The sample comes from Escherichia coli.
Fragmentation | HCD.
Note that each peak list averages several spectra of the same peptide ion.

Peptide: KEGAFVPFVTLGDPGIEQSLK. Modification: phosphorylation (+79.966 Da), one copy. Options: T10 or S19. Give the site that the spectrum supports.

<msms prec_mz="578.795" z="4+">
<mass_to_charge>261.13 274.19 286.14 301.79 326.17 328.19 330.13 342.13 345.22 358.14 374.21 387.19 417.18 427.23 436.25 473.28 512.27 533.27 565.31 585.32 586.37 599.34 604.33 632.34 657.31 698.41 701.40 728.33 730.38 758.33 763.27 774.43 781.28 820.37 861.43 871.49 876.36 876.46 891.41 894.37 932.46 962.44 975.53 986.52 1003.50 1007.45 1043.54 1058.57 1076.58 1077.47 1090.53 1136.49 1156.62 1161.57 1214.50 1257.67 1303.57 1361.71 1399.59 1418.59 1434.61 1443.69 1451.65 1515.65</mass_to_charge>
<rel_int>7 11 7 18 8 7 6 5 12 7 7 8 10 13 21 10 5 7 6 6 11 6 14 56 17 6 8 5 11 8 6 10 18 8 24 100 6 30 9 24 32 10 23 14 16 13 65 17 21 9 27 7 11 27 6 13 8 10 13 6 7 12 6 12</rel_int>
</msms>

The modified residue is T10: KEGAFVPFVT[Phospho]LGDPGIEQSLK. T10, not S19, is consistent with y8++ at 436.25, y5 at 604.33 and y8 at 871.49.

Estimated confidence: confident
Peaks accounted for:
int(LGD)	286.14
y8++	436.25
b5	533.27
y5	604.33
b6	632.34
y7	774.43
y8	871.49
b8	876.46
b9	975.53
y9	986.52
y10	1043.54
b10-H3PO4	1058.57
y11	1156.62